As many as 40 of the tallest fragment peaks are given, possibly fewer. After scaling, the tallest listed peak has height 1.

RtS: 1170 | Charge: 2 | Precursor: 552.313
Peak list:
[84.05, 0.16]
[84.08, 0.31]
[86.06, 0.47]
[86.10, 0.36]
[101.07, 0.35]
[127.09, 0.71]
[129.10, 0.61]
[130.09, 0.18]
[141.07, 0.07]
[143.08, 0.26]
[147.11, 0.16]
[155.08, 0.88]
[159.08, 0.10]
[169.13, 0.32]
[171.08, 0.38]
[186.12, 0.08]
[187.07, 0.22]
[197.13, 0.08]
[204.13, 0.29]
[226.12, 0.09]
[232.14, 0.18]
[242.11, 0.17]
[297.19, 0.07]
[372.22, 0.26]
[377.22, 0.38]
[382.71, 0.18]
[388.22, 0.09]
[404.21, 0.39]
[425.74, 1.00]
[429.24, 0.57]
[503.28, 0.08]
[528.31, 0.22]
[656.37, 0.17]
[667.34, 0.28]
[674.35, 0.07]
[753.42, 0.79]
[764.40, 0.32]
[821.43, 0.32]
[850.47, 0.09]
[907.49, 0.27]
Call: VPGPPGAVGPAGK
Estimated confidence: confident, 99%
Other contenders: none close
Intensity explained: 49%; Cleavages seen: 9 of 12; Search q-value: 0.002; Protein match: Collagen alpha-1(I) chain (COL1A1, P02452); Position in protein: 600-612; Order taken from the database: V1-P2, G6-A7, P10-A11
Fragment ions: 84.08 (immonium K-17); 129.10 (y1-18); 130.09 (y1-17); 147.11 (y1); 169.13 (a2); 186.12 (y2-18); 197.13 (b2); 204.13 (y2); 226.12 (PGA internal); 372.22 (y4); 377.22 (y9^2+); 425.74 (y10^2+); 429.24 (y5); 528.31 (y6); 656.37 (y8); 753.42 (y9); 850.47 (y10); 907.49 (y11)

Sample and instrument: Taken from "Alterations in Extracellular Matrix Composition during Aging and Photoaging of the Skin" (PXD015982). The material is from Homo sapiens. The study examines how intrinsic aging and photoaging change the proteomic composition of the human dermal extracellular matrix. Skin from six donors in two groups (likely young and aged) was sampled at the hip, the inner arm (sun-protected) and the forearm (sun-exposed). Each sample was split into sequential cellular, soluble ECM and insoluble ECM fractions, which were analysed separately. Recorded for this sample: material: skin, hip; extract: insoluble ECM fraction (CNBr digest). Protease used: trypsin. The mass spectrometer was LTQ Orbitrap Velos.